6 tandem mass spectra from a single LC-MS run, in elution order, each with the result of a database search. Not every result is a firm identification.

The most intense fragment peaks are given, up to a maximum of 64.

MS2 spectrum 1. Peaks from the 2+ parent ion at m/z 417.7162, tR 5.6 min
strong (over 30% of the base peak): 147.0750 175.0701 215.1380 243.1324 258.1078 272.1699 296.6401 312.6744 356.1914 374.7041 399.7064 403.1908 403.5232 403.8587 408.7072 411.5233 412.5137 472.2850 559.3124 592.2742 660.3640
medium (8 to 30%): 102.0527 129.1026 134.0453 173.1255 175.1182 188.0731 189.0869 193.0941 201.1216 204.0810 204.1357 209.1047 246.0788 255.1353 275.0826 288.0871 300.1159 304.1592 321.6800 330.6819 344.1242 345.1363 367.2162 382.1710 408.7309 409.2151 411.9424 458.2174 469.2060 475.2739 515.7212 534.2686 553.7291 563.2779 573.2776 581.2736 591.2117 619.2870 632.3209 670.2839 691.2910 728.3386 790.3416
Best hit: SSTSTVPR
Confidence: 0.90
Calculated monoisotopic mass: 833.4243 Da
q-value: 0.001
Observed mass: 833.418 Da
Termini: one end was not made by the enzyme
Interpreted peaks:
mz,ion
175.1182,y1
272.1699,y2
472.2850,y4
559.3124,y5
660.3640,y6
330.6819,y6(2+)
175.0701,b2
321.6800,y6-H2O(2+)
258.1078,b3-H2O
345.1363,b4-H2O
147.0750,a2
408.7072,parent-H2O(2+)

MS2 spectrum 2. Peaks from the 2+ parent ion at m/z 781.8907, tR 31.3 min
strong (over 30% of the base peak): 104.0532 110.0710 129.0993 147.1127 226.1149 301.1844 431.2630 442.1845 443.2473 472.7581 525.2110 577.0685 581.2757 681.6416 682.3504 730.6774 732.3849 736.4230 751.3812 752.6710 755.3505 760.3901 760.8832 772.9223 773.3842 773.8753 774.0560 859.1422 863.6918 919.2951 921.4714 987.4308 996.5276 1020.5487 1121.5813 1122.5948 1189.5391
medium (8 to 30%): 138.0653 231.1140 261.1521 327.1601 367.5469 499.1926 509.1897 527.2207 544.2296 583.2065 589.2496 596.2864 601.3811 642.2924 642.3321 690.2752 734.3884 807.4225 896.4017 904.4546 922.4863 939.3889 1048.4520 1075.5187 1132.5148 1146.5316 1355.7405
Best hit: [Carbamyl]-NFHTVPYMVGINK
Confidence: 0.45
Other possibilities: none of these (0.55)
Observed mass: 1561.767 Da
Interpreted peaks:
mz,ion
147.1127,y1
261.1521,y2
431.2630,y4
921.4714,y8
1020.5487,y9
1121.5813,y10
442.1845,b3
642.2924,b5
1132.5148,b9
1189.5391,b10
807.4225,y7-NH3
904.4546,y8-NH3
525.2110,b4-H2O
773.3842,parent-NH3(2+)
104.0532,immonium M
110.0710,immonium H

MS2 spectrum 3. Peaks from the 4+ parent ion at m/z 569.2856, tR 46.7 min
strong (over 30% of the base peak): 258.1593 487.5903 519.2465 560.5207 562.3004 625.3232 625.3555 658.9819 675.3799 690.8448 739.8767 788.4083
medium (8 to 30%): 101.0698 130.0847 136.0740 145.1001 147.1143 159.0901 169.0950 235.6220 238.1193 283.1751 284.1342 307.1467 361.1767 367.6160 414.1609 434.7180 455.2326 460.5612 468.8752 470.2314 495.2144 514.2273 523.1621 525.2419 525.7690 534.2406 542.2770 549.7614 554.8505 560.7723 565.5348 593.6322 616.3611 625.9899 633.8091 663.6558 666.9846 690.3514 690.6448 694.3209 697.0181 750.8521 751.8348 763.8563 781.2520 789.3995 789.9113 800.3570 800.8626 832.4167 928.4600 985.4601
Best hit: WVDPNSPVLLEDPVLC[Carbamidomethyl]ALAK with a calcium ion in place of two protons (+37.947 Da) (unlocalised)
Confidence: 0.40
Other possibilities: none of these (0.60)
Observed mass: 2273.113 Da
Interpreted peaks:
mz,ion
147.1143,y1
562.3004,y5
675.3799,y6
633.8091,y11(2+)
690.3514,y12(2+)
739.8767,y13(2+)
788.4083,y14(2+)
130.0847,y1-NH3
928.4600,y17-H2O(2+)
258.1593,a2
414.1609,int DPNS
159.0901,immonium W

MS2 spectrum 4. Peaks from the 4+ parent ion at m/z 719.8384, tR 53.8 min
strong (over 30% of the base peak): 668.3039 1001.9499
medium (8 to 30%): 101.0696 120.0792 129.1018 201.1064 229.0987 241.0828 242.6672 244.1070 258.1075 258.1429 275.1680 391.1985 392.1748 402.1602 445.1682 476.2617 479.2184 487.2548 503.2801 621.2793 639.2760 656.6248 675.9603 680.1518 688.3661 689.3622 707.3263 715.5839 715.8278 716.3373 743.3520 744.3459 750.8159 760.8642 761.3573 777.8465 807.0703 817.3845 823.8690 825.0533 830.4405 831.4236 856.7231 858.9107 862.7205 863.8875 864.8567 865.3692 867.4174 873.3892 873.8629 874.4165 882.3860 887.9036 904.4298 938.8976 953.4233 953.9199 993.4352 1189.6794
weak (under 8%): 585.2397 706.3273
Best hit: QEFGWLIPMQLMSYPLSEGQLDQK with a potassium ion in place of a proton (+37.956 Da) (unlocalised)
Confidence: 0.40
Other possibilities: none of these (0.60)
Observed mass: 2875.324 Da
Interpreted peaks:
mz,ion
275.1680,y2
503.2801,y4
688.3661,y6
823.8690,y14(2+)
887.9036,y15(2+)
953.4233,y16(2+)
1001.9499,y17(2+)
258.1075,b2
761.3573,b6
129.1018,y1-H2O
258.1429,y2-NH3
993.4352,y17-NH3(2+)
241.0828,b2-NH3
445.1682,b4-NH3
743.3520,b6-H2O
101.0696,a1
715.5839,parent-NH3(4+)
120.0792,immonium F
953.9199,y16(2+) iso1

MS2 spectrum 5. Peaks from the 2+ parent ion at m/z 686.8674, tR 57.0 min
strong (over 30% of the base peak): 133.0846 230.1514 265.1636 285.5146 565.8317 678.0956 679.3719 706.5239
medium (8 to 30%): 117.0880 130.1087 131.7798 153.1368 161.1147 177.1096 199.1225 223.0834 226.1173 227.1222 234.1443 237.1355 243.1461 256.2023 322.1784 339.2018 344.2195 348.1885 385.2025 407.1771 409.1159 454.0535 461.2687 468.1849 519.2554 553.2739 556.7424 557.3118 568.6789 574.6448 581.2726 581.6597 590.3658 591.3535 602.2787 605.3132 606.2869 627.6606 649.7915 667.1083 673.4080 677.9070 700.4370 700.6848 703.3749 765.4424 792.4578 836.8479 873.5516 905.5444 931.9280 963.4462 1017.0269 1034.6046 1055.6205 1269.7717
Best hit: C[Carbamidomethyl]VPQ[Ammonia-loss]IIAFLNSK
Confidence: 0.65
Other possibilities: none of these (0.35)
Observed mass: 1371.720 Da
Interpreted peaks:
mz,ion
234.1443,y2
348.1885,y3
461.2687,y4
679.3719,y6
792.4578,y7
905.5444,y8
557.3118,y10(2+)
468.1849,b4
581.2726,b5
553.2739,a5

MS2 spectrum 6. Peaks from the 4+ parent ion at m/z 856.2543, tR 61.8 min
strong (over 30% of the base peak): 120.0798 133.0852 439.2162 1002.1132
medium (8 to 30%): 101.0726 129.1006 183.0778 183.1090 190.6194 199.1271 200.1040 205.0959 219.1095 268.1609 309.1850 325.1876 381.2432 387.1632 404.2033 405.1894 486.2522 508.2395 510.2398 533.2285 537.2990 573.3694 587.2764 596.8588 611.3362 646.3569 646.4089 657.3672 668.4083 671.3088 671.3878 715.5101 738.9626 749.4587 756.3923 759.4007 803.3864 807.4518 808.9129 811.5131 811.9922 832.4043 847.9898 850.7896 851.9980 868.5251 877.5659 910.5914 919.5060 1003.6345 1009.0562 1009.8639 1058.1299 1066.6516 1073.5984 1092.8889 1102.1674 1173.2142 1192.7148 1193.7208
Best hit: [Carbamyl]-VLGKFVSLEGFAQPVAIFLGIPFAKPPLGPLR
Confidence: 0.25
Other possibilities: VLGK[Carbamyl]FVSLEGFAQPVAIFLGIPFAKPPLGPLR (0.05); none of these (0.70)
Same sequence; the site is what is uncertain.
Observed mass: 3420.988 Da
Interpreted peaks, taking the likeliest candidate:
mz,ion
749.4587,y7
877.5659,y8
1192.7148,y11
596.8588,y11(2+)
811.9922,y15(2+)
868.5251,y16(2+)
1002.1132,y19(2+)
668.4083,y19(3+)
1073.5984,b10
537.2990,b10(2+)
646.3569,b12(2+)
851.9980,parent-NH3(4+)
325.1876,int QPV
120.0798,immonium F

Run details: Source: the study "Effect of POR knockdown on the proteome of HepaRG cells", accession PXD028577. Sample from Homo sapiens. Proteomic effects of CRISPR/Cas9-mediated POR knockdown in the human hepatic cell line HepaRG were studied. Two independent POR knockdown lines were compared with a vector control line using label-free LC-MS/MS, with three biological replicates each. Experimental condition: strain: HepaRG; material: differentiated HepaRG cells. Digest: trypsin. Spectrometer: 6550 iFunnel Q-TOF LC/MS.